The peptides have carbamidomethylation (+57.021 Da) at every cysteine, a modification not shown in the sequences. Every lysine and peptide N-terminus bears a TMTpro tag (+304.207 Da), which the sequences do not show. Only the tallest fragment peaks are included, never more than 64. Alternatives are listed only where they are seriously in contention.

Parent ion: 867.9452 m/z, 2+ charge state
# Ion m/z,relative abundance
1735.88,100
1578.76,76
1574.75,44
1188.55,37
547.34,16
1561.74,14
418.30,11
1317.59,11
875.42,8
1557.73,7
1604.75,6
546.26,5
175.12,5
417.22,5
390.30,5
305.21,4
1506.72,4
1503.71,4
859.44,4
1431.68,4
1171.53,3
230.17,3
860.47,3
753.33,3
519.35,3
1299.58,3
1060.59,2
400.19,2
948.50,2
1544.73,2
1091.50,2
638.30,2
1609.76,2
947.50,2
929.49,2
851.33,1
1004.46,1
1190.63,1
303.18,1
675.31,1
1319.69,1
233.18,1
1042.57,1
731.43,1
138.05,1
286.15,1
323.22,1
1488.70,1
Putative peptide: LEPSESLEENQR
Confidence in the match: very high, 99%
PTMs: only the fixed ones | Formula: C66[13C]7H120N18[15N]2O28 | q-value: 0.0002 | Source protein: Neurofibromin (Nf1, P97526) | Location: 1328-1339 | Organism: Rattus norvegicus | Observed mass: 1733.876 Da
Fragment assignments: y1 at 175.12, y2-NH3 at 286.15, y2 at 303.18, whole tag at 305.21, a1 at 390.30, y3-NH3 at 400.19, y3 at 417.22, b1 at 418.30, a2 at 519.35, y4 at 546.26, b2 at 547.34, y5 at 675.31, b4 at 731.43, b5 at 860.47, y7 at 875.42, b6-H2O at 929.49, b6 at 947.50, b6 isotope at 948.50, y8 at 1004.46, b7-H2O at 1042.57, b7 at 1060.59, y9 at 1091.50, y10-NH3 at 1171.53, y10 at 1188.55, y11-H2O at 1299.58, y11 at 1317.59

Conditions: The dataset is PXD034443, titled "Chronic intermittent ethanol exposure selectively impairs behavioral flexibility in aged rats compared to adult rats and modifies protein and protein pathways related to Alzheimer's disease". The sample comes from Rattus norvegicus. The sample: material: hippocampus; time: young adult (8 weeks old at start); tmt mix: ethanol gavage and water gavage rats; fraction: 8. The protease used was trypsin. Acquisition instrument: Q Exactive HF.